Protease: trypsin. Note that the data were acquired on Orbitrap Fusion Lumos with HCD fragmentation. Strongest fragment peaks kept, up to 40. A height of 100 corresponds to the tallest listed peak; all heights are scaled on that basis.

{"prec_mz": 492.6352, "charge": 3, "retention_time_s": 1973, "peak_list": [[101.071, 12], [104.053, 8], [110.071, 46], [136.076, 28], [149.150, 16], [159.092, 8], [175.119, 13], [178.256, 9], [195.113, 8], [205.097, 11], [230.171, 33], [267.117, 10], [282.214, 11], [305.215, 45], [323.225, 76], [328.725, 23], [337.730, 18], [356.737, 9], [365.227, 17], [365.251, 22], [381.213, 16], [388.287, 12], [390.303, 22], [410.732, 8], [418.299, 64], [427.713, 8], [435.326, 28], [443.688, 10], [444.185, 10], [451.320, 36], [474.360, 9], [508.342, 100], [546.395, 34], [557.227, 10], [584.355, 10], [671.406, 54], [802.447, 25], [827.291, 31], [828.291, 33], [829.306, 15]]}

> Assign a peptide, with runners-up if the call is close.
LK(tmtpro)QMYGK(tmtpro) - secure

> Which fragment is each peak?
101.071 -> Q immonium, 104.053 -> M immonium, 136.076 -> Y immonium, 305.215 -> whole tag, 328.725 -> b3-H2O^2, 337.730 -> b3^2, 451.320 -> y1, 508.342 -> y2, 546.395 -> b2, 671.406 -> y3, 802.447 -> y4

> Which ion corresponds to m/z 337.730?
That's b3^2 at m/z 337.730, in other words the first 3 residues (LKQ), charge 2+.

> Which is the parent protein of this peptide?
ATP synthase peripheral stalk subunit F6, mitochondrial (Atp5pf, P97450), residues 78 to 84.

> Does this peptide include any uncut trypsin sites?
1 missed, following K2.

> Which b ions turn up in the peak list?
b2 and b3.